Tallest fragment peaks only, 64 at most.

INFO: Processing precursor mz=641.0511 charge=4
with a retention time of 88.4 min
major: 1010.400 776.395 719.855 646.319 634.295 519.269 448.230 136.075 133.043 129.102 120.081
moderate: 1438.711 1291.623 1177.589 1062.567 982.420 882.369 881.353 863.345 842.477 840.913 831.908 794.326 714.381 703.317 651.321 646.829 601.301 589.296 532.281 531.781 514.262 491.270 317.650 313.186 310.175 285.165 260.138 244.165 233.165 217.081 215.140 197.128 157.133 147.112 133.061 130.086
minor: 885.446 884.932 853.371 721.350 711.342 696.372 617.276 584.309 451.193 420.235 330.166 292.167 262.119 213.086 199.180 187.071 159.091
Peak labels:
mz,ion
147.112,y1
310.175,y2
514.262,y4
601.301,y5
714.381,y6
842.477,y7
1062.567,y9
531.781,y9^2
1177.589,y10
589.296,y10^2
1291.623,y11
646.319,y11^2
1438.711,y12
719.855,y12^2
776.395,y13^2
840.913,y14^2
285.165,b2
448.230,b3
519.269,b4
260.138,b4^2
634.295,b5
317.650,b5^2
794.326,b6
881.353,b7
1010.400,b8
129.102,y1-H2O
130.086,y1-NH3
292.167,y2-H2O
696.372,y6-H2O
711.342,y12-NH3^2
831.908,y14-H2O^2
617.276,b5-NH3
863.345,b7-H2O
420.235,a3
491.270,a4
187.071,int(AD)
217.081,int(SE)
262.119,int(FN)
330.166,int(SEI)
120.081,immonium F
133.043,immonium C(cam)
136.075,immonium Y
532.281,y9^2 13C
First choice: RQYADC(cam)SEIFNDGYKLSGFYK
Confidence in the match: confident, 99%
Alternatives: none found
Modified residues: carbamidomethylation on C6; Calculated mass: 2560.1693 Da; Bonds covered: 17 of 20; Taxon: Homo sapiens; Measured neutral mass: 2560.175 Da

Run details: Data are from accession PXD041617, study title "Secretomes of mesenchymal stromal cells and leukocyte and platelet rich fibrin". The sample derives from Homo sapiens. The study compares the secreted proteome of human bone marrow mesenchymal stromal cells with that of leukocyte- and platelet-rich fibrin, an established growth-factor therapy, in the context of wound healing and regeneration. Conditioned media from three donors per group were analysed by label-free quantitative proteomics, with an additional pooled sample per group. Recorded for this sample: material: L-PRF conditioned medium; extract: conditioned medium, 3 kDa ultrafiltration. Digestion of the proteins employed trypsin. Acquisition: HCD on LTQ Orbitrap Elite.